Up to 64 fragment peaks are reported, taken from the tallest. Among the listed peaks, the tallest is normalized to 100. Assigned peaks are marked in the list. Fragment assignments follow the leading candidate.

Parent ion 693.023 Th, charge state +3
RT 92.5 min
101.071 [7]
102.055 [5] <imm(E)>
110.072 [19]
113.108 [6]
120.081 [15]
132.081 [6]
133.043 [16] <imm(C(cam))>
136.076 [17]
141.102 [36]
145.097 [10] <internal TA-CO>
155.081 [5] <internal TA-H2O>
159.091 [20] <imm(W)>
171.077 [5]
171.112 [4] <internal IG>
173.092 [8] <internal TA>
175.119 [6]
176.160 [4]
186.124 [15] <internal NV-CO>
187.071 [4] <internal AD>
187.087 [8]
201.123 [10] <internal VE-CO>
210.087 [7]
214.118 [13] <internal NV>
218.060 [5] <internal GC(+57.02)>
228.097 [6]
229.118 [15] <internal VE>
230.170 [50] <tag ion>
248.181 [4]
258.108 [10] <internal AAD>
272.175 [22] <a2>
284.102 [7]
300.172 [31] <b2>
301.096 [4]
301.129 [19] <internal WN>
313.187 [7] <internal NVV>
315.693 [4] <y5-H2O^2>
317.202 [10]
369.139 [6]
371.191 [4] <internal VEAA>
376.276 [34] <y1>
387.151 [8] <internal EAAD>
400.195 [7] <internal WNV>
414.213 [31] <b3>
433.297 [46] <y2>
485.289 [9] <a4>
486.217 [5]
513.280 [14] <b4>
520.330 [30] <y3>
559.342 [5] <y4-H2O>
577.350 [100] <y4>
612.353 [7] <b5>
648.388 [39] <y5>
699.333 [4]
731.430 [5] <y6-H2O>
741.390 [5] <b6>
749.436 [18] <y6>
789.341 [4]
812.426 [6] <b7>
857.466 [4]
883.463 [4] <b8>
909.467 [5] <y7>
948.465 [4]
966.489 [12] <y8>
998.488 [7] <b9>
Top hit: IWNVVEAADIGC(+57.02)TAGSGK(+229.16) - secure
Modifications: carbamidomethylation on C12 and a TMT 6/10/11-plex tag on K18 | Elemental formula: C87[13C]4H146N23[15N]O29S | Monoisotopic mass: 2076.0513 Da | Observed mass: 2076.047 Da | Stretches of unproven order: I1-W2

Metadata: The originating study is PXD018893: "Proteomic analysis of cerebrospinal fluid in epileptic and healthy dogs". Organism: Canis lupus familiaris. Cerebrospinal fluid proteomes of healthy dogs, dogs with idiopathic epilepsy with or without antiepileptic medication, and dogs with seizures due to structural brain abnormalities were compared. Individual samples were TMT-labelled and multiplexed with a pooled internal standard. The digesting enzyme was trypsin. The instrument used was Q Exactive Plus.